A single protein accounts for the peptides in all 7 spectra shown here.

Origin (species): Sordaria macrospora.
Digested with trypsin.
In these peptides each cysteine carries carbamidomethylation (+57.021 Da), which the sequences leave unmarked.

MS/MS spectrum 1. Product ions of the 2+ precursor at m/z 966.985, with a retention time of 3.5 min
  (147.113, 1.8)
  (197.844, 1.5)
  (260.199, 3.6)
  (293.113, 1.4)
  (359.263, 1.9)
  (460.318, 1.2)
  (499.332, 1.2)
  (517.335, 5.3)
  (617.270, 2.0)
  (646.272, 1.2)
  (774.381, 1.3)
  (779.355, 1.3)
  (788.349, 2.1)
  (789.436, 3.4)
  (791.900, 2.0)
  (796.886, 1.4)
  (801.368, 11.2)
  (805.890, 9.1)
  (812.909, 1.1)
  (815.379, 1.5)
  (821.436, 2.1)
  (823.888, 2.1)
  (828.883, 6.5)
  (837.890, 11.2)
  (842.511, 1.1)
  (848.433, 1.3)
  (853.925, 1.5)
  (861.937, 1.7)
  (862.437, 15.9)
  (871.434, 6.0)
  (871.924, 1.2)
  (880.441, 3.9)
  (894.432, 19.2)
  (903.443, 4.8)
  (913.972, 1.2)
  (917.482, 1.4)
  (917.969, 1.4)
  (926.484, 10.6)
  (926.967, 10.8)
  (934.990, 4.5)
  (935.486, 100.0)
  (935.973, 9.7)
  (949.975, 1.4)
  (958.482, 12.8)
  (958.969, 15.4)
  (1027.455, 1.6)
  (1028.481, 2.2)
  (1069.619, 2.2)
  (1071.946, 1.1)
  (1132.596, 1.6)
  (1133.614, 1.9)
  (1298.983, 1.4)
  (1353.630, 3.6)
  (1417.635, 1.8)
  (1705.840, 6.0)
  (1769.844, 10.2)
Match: YETNHRPEM[+15.9949]NKGTVIK
Match confidence: 99%
Fragment ions:
  (147.113, 1.8) <y1>
  (197.844, 1.5) <?>
  (260.199, 3.6) <y2>
  (293.113, 1.4) <b2>
  (359.263, 1.9) <y3>
  (460.318, 1.2) <y4>
  (499.332, 1.2) <y5-18>
  (517.335, 5.3) <y5>
  (617.270, 2.0) <?>
  (646.272, 1.2) <?>
  (774.381, 1.3) <?>
  (779.355, 1.3) <b13-17^2>
  (788.349, 2.1) <?>
  (789.436, 3.4) <?>
  (791.900, 2.0) <?>
  (796.886, 1.4) <?>
  (801.368, 11.2) <b6>
  (805.890, 9.1) <?>
  (812.909, 1.1) <?>
  (815.379, 1.5) <?>
  (821.436, 2.1) <?>
  (823.888, 2.1) <?>
  (828.883, 6.5) <b14-17^2>
  (837.890, 11.2) <?>
  (842.511, 1.1) <y8-64>
  (848.433, 1.3) <?>
  (853.925, 1.5) <?>
  (861.937, 1.7) <?>
  (862.437, 15.9) <?>
  (871.434, 6.0) <?>
  (871.924, 1.2) <?>
  (880.441, 3.9) <?>
  (894.432, 19.2) <?>
  (903.443, 4.8) <?>
  (913.972, 1.2) <?>
  (917.482, 1.4) <?>
  (917.969, 1.4) <?>
  (926.484, 10.6) <?>
  (926.967, 10.8) <?>
  (934.990, 4.5) <?>
  (935.486, 100.0) <?>
  (935.973, 9.7) <?>
  (949.975, 1.4) <?>
  (958.482, 12.8) <precursor-17^2>
  (958.969, 15.4) <?>
  (1027.455, 1.6) <b8>
  (1028.481, 2.2) <?>
  (1069.619, 2.2) <?>
  (1071.946, 1.1) <?>
  (1132.596, 1.6) <y10>
  (1133.614, 1.9) <?>
  (1298.983, 1.4) <?>
  (1353.630, 3.6) <?>
  (1417.635, 1.8) <?>
  (1705.840, 6.0) <?>
  (1769.844, 10.2) <b15-17>

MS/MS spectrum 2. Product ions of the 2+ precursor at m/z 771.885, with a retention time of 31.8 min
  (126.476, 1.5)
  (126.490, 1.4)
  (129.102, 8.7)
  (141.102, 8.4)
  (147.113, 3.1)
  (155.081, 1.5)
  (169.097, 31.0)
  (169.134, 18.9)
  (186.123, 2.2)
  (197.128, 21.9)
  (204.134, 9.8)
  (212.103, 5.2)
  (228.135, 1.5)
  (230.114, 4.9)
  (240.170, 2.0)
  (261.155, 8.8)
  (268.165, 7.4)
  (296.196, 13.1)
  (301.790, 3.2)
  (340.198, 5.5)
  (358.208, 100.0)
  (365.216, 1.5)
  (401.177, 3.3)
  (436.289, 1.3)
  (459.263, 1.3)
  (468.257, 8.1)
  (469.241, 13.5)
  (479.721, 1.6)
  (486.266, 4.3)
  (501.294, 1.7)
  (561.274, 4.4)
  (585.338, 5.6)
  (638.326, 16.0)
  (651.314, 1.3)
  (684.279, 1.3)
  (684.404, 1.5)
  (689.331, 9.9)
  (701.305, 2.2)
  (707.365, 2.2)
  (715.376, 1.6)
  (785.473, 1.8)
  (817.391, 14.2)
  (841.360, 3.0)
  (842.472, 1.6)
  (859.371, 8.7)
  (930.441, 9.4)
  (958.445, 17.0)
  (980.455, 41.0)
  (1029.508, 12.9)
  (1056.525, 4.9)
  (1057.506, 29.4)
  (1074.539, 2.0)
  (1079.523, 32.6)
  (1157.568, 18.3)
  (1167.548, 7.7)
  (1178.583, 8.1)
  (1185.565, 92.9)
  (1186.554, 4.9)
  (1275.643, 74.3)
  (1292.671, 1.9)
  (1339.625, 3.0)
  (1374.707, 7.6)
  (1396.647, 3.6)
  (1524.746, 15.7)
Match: ERDNWASVVQPGGK
Match confidence: 99%
Fragment ions:
  (126.476, 1.5) <?>
  (126.490, 1.4) <?>
  (129.102, 8.7) <y1-18>
  (141.102, 8.4) <?>
  (147.113, 3.1) <y1>
  (155.081, 1.5) <PG internal>
  (169.097, 31.0) <?>
  (169.134, 18.9) <?>
  (186.123, 2.2) <y2-18>
  (197.128, 21.9) <?>
  (204.134, 9.8) <y2>
  (212.103, 5.2) <PGG internal>
  (228.135, 1.5) <VQ internal>
  (230.114, 4.9) <?>
  (240.170, 2.0) <?>
  (261.155, 8.8) <y3>
  (268.165, 7.4) <?>
  (296.196, 13.1) <?>
  (301.790, 3.2) <?>
  (340.198, 5.5) <y4-18>
  (358.208, 100.0) <y4>
  (365.216, 1.5) <?>
  (401.177, 3.3) <b3>
  (436.289, 1.3) <?>
  (459.263, 1.3) <?>
  (468.257, 8.1) <?>
  (469.241, 13.5) <y5-17>
  (479.721, 1.6) <b8^2>
  (486.266, 4.3) <y5>
  (501.294, 1.7) <?>
  (561.274, 4.4) <?>
  (585.338, 5.6) <y6>
  (638.326, 16.0) <?>
  (651.314, 1.3) <?>
  (684.279, 1.3) <b5-17>
  (684.404, 1.5) <y7>
  (689.331, 9.9) <?>
  (701.305, 2.2) <b5>
  (707.365, 2.2) <y13^2>
  (715.376, 1.6) <?>
  (785.473, 1.8) <?>
  (817.391, 14.2) <?>
  (841.360, 3.0) <b7-18>
  (842.472, 1.6) <y9>
  (859.371, 8.7) <b7>
  (930.441, 9.4) <a8>
  (958.445, 17.0) <b8>
  (980.455, 41.0) <?>
  (1029.508, 12.9) <a9>
  (1056.525, 4.9) <?>
  (1057.506, 29.4) <b9>
  (1074.539, 2.0) <?>
  (1079.523, 32.6) <?>
  (1157.568, 18.3) <a10>
  (1167.548, 7.7) <b10-18>
  (1178.583, 8.1) <?>
  (1185.565, 92.9) <b10>
  (1186.554, 4.9) <?>
  (1275.643, 74.3) <?>
  (1292.671, 1.9) <?>
  (1339.625, 3.0) <b12>
  (1374.707, 7.6) <?>
  (1396.647, 3.6) <b13>
  (1524.746, 15.7) <?>

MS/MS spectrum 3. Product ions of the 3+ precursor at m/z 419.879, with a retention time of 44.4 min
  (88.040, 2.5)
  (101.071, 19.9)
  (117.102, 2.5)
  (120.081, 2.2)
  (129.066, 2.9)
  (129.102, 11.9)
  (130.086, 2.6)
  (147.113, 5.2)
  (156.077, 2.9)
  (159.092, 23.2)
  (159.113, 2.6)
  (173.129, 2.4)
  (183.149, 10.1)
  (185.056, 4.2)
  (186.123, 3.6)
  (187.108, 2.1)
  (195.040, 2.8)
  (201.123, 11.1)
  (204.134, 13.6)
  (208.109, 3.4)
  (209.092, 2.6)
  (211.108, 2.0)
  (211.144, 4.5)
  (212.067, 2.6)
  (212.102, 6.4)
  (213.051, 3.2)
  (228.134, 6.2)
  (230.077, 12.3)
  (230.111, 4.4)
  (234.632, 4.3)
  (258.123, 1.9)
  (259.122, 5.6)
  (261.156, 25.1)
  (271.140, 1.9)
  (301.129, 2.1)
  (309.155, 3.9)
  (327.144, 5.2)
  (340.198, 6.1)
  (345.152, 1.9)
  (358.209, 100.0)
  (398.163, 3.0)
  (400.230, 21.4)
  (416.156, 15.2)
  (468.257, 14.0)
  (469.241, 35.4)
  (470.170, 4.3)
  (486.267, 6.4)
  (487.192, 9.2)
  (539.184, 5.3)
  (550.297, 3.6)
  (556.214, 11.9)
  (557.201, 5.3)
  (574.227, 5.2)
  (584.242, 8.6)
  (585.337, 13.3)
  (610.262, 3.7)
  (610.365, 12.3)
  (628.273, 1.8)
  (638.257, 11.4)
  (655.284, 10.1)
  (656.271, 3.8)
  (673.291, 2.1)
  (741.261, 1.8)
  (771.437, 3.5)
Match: DNWASVVQPGGK
Match confidence: 99%
Fragment ions:
  (88.040, 2.5) <a1>
  (101.071, 19.9) <Imm-Q>
  (117.102, 2.5) <?>
  (120.081, 2.2) <?>
  (129.066, 2.9) <?>
  (129.102, 11.9) <y1-18>
  (130.086, 2.6) <y1-17>
  (147.113, 5.2) <y1>
  (156.077, 2.9) <?>
  (159.092, 23.2) <Imm-W>
  (159.113, 2.6) <?>
  (173.129, 2.4) <?>
  (183.149, 10.1) <?>
  (185.056, 4.2) <?>
  (186.123, 3.6) <y2-18>
  (187.108, 2.1) <y2-17>
  (195.040, 2.8) <?>
  (201.123, 11.1) <?>
  (204.134, 13.6) <y2>
  (208.109, 3.4) <?>
  (209.092, 2.6) <?>
  (211.108, 2.0) <?>
  (211.144, 4.5) <?>
  (212.067, 2.6) <b2-18>
  (212.102, 6.4) <PGG internal>
  (213.051, 3.2) <b2-17>
  (228.134, 6.2) <VQ internal>
  (230.077, 12.3) <b2>
  (230.111, 4.4) <?>
  (234.632, 4.3) <?>
  (258.123, 1.9) <WA internal>
  (259.122, 5.6) <?>
  (261.156, 25.1) <y3>
  (271.140, 1.9) <?>
  (301.129, 2.1) <NW internal>
  (309.155, 3.9) <?>
  (327.144, 5.2) <?>
  (340.198, 6.1) <y4-18>
  (345.152, 1.9) <?>
  (358.209, 100.0) <y4>
  (398.163, 3.0) <?>
  (400.230, 21.4) <?>
  (416.156, 15.2) <b3>
  (468.257, 14.0) <?>
  (469.241, 35.4) <y5-17>
  (470.170, 4.3) <b4-17>
  (486.267, 6.4) <y5>
  (487.192, 9.2) <b4>
  (539.184, 5.3) <?>
  (550.297, 3.6) <?>
  (556.214, 11.9) <b5-18>
  (557.201, 5.3) <b5-17>
  (574.227, 5.2) <b5>
  (584.242, 8.6) <?>
  (585.337, 13.3) <y6>
  (610.262, 3.7) <?>
  (610.365, 12.3) <?>
  (628.273, 1.8) <?>
  (638.257, 11.4) <?>
  (655.284, 10.1) <b6-18>
  (656.271, 3.8) <b6-17>
  (673.291, 2.1) <b6>
  (741.261, 1.8) <?>
  (771.437, 3.5) <y8>

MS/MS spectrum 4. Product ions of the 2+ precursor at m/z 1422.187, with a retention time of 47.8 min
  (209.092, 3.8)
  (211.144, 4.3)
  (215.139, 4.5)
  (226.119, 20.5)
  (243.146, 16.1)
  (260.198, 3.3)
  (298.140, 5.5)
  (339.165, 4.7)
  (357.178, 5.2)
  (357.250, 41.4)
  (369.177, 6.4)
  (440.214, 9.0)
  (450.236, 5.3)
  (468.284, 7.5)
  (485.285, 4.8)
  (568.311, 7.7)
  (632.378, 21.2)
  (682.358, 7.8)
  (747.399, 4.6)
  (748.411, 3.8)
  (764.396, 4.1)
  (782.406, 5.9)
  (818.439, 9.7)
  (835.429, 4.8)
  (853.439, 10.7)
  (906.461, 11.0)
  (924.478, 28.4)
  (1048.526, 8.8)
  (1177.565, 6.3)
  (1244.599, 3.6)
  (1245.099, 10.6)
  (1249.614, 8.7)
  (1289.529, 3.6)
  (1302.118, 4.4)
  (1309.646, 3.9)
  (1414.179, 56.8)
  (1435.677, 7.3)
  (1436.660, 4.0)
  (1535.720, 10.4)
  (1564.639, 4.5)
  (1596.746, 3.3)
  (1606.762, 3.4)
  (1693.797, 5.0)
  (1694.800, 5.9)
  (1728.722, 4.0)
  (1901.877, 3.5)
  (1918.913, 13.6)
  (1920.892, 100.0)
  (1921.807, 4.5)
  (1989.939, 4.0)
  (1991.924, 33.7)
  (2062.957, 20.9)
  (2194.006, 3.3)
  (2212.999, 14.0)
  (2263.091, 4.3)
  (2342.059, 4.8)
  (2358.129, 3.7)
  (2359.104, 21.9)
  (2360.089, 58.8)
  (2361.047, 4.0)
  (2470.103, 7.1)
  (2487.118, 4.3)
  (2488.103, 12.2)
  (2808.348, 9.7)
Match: ELNKPAEAAPESATGEAETEADFQPLK
Match confidence: 99%
Fragment ions:
  (209.092, 3.8) <?>
  (211.144, 4.3) <?>
  (215.139, 4.5) <a2>
  (226.119, 20.5) <?>
  (243.146, 16.1) <?>
  (260.198, 3.3) <y2>
  (298.140, 5.5) <PAE internal>
  (339.165, 4.7) <b3-18>
  (357.178, 5.2) <b3>
  (357.250, 41.4) <y3>
  (369.177, 6.4) <PAEA internal>
  (440.214, 9.0) <PAEAA internal>
  (450.236, 5.3) <?>
  (468.284, 7.5) <y4-17>
  (485.285, 4.8) <?>
  (568.311, 7.7) <?>
  (632.378, 21.2) <y5>
  (682.358, 7.8) <?>
  (747.399, 4.6) <y6>
  (748.411, 3.8) <?>
  (764.396, 4.1) <b7-18>
  (782.406, 5.9) <b7>
  (818.439, 9.7) <y7>
  (835.429, 4.8) <b8-18>
  (853.439, 10.7) <b8>
  (906.461, 11.0) <b9-18>
  (924.478, 28.4) <b9>
  (1048.526, 8.8) <y9>
  (1177.565, 6.3) <y10>
  (1244.599, 3.6) <?>
  (1245.099, 10.6) <?>
  (1249.614, 8.7) <?>
  (1289.529, 3.6) <?>
  (1302.118, 4.4) <?>
  (1309.646, 3.9) <?>
  (1414.179, 56.8) <?>
  (1435.677, 7.3) <?>
  (1436.660, 4.0) <?>
  (1535.720, 10.4) <y14>
  (1564.639, 4.5) <?>
  (1596.746, 3.3) <?>
  (1606.762, 3.4) <y15>
  (1693.797, 5.0) <y16>
  (1694.800, 5.9) <y16 M+1>
  (1728.722, 4.0) <?>
  (1901.877, 3.5) <y18-18>
  (1918.913, 13.6) <?>
  (1920.892, 100.0) <?>
  (1921.807, 4.5) <?>
  (1989.939, 4.0) <?>
  (1991.924, 33.7) <?>
  (2062.957, 20.9) <?>
  (2194.006, 3.3) <b22-18>
  (2212.999, 14.0) <?>
  (2263.091, 4.3) <?>
  (2342.059, 4.8) <b23-17>
  (2358.129, 3.7) <?>
  (2359.104, 21.9) <?>
  (2360.089, 58.8) <?>
  (2361.047, 4.0) <?>
  (2470.103, 7.1) <b24-17>
  (2487.118, 4.3) <b24>
  (2488.103, 12.2) <b24 M+1>
  (2808.348, 9.7) <?>

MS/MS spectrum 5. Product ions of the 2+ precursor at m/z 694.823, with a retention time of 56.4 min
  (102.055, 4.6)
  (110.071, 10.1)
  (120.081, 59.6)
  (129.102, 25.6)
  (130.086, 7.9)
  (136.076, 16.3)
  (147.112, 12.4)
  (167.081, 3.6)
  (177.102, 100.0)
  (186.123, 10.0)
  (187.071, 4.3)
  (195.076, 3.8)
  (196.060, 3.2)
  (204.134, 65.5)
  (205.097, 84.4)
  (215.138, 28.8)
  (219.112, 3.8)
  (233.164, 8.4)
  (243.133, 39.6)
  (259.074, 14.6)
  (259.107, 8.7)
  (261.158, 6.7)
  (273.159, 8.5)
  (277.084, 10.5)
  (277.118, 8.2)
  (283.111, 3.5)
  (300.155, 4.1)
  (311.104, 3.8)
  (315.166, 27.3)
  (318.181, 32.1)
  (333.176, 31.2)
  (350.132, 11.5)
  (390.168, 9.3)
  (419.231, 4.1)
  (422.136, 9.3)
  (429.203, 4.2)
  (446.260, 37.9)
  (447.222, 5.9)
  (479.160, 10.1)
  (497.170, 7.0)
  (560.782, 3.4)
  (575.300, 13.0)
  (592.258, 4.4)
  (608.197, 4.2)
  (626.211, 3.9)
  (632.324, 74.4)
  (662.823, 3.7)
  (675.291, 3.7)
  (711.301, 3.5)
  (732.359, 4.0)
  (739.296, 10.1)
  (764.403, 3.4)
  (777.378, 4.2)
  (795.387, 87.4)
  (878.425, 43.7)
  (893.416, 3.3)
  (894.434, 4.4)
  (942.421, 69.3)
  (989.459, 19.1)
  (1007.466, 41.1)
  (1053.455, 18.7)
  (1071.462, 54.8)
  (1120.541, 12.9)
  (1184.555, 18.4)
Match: GFLEM[+15.9949]YGELEGK
Match confidence: 99%
Fragment ions:
  (102.055, 4.6) <Imm-E>
  (110.071, 10.1) <?>
  (120.081, 59.6) <Imm-F>
  (129.102, 25.6) <y1-18>
  (130.086, 7.9) <y1-17>
  (136.076, 16.3) <Imm-Y>
  (147.112, 12.4) <y1>
  (167.081, 3.6) <?>
  (177.102, 100.0) <a2>
  (186.123, 10.0) <y2-18>
  (187.071, 4.3) <GE internal>
  (195.076, 3.8) <?>
  (196.060, 3.2) <?>
  (204.134, 65.5) <y2>
  (205.097, 84.4) <b2>
  (215.138, 28.8) <LE-28 internal>
  (219.112, 3.8) <?>
  (233.164, 8.4) <FL-28 internal>
  (243.133, 39.6) <LE internal>
  (259.074, 14.6) <EM[+15.9949]-18 internal>
  (259.107, 8.7) <?>
  (261.158, 6.7) <FL internal>
  (273.159, 8.5) <?>
  (277.084, 10.5) <EM[+15.9949] internal>
  (277.118, 8.2) <?>
  (283.111, 3.5) <M[+15.9949]Y-28 internal>
  (300.155, 4.1) <GEL internal>
  (311.104, 3.8) <M[+15.9949]Y internal>
  (315.166, 27.3) <y3-18>
  (318.181, 32.1) <b3>
  (333.176, 31.2) <y3>
  (350.132, 11.5) <YGE internal>
  (390.168, 9.3) <LEM[+15.9949] internal>
  (419.231, 4.1) <a4>
  (422.136, 9.3) <?>
  (429.203, 4.2) <?>
  (446.260, 37.9) <y4>
  (447.222, 5.9) <b4>
  (479.160, 10.1) <?>
  (497.170, 7.0) <EM[+15.9949]YG internal>
  (560.782, 3.4) <?>
  (575.300, 13.0) <y5>
  (592.258, 4.4) <?>
  (608.197, 4.2) <?>
  (626.211, 3.9) <?>
  (632.324, 74.4) <y6>
  (662.823, 3.7) <precursor-64^2>
  (675.291, 3.7) <?>
  (711.301, 3.5) <?>
  (732.359, 4.0) <?>
  (739.296, 10.1) <?>
  (764.403, 3.4) <?>
  (777.378, 4.2) <y7-18>
  (795.387, 87.4) <y7>
  (878.425, 43.7) <y8-64>
  (893.416, 3.3) <?>
  (894.434, 4.4) <?>
  (942.421, 69.3) <y8>
  (989.459, 19.1) <?>
  (1007.466, 41.1) <y9-64>
  (1053.455, 18.7) <y9-18>
  (1071.462, 54.8) <y9>
  (1120.541, 12.9) <?>
  (1184.555, 18.4) <y10>

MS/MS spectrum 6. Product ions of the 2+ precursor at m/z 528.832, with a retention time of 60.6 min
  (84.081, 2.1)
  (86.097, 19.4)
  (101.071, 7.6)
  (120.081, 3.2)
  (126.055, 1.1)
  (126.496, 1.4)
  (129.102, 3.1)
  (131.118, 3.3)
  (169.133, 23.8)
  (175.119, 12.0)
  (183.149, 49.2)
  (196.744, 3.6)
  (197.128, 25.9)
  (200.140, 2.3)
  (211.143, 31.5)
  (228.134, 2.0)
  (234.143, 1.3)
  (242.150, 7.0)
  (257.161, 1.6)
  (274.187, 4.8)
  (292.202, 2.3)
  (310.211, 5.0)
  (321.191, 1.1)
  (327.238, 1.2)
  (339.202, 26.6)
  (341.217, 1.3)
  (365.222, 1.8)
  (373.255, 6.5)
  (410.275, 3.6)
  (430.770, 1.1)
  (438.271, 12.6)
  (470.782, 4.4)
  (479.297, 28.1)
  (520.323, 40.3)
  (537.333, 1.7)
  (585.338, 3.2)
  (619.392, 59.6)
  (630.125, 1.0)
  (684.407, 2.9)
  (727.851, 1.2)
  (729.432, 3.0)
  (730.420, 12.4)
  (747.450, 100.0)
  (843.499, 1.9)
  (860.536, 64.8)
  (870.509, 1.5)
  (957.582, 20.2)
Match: VPLQVFVVR
Match confidence: 99%
Fragment ions:
  (84.081, 2.1) <?>
  (86.097, 19.4) <Imm-L/I>
  (101.071, 7.6) <Imm-Q>
  (120.081, 3.2) <Imm-F>
  (126.055, 1.1) <?>
  (126.496, 1.4) <?>
  (129.102, 3.1) <?>
  (131.118, 3.3) <?>
  (169.133, 23.8) <a2>
  (175.119, 12.0) <y1>
  (183.149, 49.2) <PL-28 internal>
  (196.744, 3.6) <?>
  (197.128, 25.9) <b2>
  (200.140, 2.3) <QV-28 internal>
  (211.143, 31.5) <PL internal>
  (228.134, 2.0) <QV internal>
  (234.143, 1.3) <?>
  (242.150, 7.0) <LQ internal>
  (257.161, 1.6) <y2-17>
  (274.187, 4.8) <y2>
  (292.202, 2.3) <b3-18>
  (310.211, 5.0) <b3>
  (321.191, 1.1) <?>
  (327.238, 1.2) <?>
  (339.202, 26.6) <PLQ internal>
  (341.217, 1.3) <LQV internal>
  (365.222, 1.8) <?>
  (373.255, 6.5) <y3>
  (410.275, 3.6) <a4>
  (430.770, 1.1) <y7^2>
  (438.271, 12.6) <b4>
  (470.782, 4.4) <y8-17^2>
  (479.297, 28.1) <y8^2>
  (520.323, 40.3) <y4>
  (537.333, 1.7) <b5>
  (585.338, 3.2) <PLQVF internal>
  (619.392, 59.6) <y5>
  (630.125, 1.0) <?>
  (684.407, 2.9) <b6>
  (727.851, 1.2) <?>
  (729.432, 3.0) <?>
  (730.420, 12.4) <y6-17>
  (747.450, 100.0) <y6>
  (843.499, 1.9) <y7-17>
  (860.536, 64.8) <y7>
  (870.509, 1.5) <?>
  (957.582, 20.2) <y8>

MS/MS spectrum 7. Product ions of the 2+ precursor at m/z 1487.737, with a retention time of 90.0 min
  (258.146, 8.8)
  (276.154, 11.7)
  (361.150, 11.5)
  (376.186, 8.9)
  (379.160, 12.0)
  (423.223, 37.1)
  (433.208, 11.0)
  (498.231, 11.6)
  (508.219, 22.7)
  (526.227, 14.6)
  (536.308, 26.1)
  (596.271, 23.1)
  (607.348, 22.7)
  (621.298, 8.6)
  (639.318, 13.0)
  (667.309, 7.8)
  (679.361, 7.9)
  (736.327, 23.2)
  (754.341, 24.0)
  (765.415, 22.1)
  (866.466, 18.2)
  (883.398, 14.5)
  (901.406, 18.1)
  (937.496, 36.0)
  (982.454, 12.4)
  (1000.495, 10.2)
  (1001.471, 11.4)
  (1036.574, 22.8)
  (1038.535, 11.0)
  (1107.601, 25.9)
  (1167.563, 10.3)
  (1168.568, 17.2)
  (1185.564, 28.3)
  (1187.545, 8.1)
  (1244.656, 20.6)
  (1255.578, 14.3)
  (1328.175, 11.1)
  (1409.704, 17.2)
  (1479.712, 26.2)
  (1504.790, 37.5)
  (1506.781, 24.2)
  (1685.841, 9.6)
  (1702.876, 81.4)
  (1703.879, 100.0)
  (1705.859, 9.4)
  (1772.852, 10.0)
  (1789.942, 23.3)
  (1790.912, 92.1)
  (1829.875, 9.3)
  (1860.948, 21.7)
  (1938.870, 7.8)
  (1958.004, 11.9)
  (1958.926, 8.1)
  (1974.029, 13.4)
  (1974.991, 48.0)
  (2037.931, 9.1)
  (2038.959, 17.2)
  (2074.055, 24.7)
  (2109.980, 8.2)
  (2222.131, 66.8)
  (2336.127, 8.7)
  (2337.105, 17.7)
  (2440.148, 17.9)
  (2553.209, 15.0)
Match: SAYGFLDFVNASPTPYHAVATSAALFEK
Match confidence: 99%
Fragment ions:
  (258.146, 8.8) <y2-18>
  (276.154, 11.7) <y2>
  (361.150, 11.5) <b4-18>
  (376.186, 8.9) <FLD internal>
  (379.160, 12.0) <b4>
  (423.223, 37.1) <y3>
  (433.208, 11.0) <GFLD internal>
  (498.231, 11.6) <a5>
  (508.219, 22.7) <b5-18>
  (526.227, 14.6) <b5>
  (536.308, 26.1) <y4>
  (596.271, 23.1) <?>
  (607.348, 22.7) <y5>
  (621.298, 8.6) <b6-18>
  (639.318, 13.0) <b6>
  (667.309, 7.8) <?>
  (679.361, 7.9) <?>
  (736.327, 23.2) <b7-18>
  (754.341, 24.0) <b7>
  (765.415, 22.1) <y7>
  (866.466, 18.2) <y8>
  (883.398, 14.5) <b8-18>
  (901.406, 18.1) <b8>
  (937.496, 36.0) <y9>
  (982.454, 12.4) <b9-18>
  (1000.495, 10.2) <b9>
  (1001.471, 11.4) <?>
  (1036.574, 22.8) <y10>
  (1038.535, 11.0) <?>
  (1107.601, 25.9) <y11>
  (1167.563, 10.3) <b11-18>
  (1168.568, 17.2) <y22^2>
  (1185.564, 28.3) <b11>
  (1187.545, 8.1) <?>
  (1244.656, 20.6) <y12>
  (1255.578, 14.3) <b12-17>
  (1328.175, 11.1) <?>
  (1409.704, 17.2) <?>
  (1479.712, 26.2) <?>
  (1504.790, 37.5) <y14>
  (1506.781, 24.2) <?>
  (1685.841, 9.6) <y16-17>
  (1702.876, 81.4) <y16>
  (1703.879, 100.0) <y16 M+1>
  (1705.859, 9.4) <?>
  (1772.852, 10.0) <y17-17>
  (1789.942, 23.3) <y17>
  (1790.912, 92.1) <?>
  (1829.875, 9.3) <?>
  (1860.948, 21.7) <y18>
  (1938.870, 7.8) <b18>
  (1958.004, 11.9) <?>
  (1958.926, 8.1) <?>
  (1974.029, 13.4) <?>
  (1974.991, 48.0) <y19>
  (2037.931, 9.1) <b19>
  (2038.959, 17.2) <?>
  (2074.055, 24.7) <y20>
  (2109.980, 8.2) <?>
  (2222.131, 66.8) <?>
  (2336.127, 8.7) <y22>
  (2337.105, 17.7) <?>
  (2440.148, 17.9) <?>
  (2553.209, 15.0) <?>

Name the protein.
aspartyl aminopeptidase (SMACR_08078, A0A8S8ZSI8).

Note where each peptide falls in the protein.
SAYGFLDFVNASPTPYHAVATSAALFEK (56-83), ERDNWASVVQPGGK (91-104), DNWASVVQPGGK (93-104), ELNKPAEAAPESATGEAETEADFQPLK (235-261), YETNHRPEMNKGTVIK (422-437), VPLQVFVVR (463-471), GFLEMYGELEGK (523-534).

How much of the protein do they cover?
The sequence coverage is 106 of 538 residues, equal to 20%.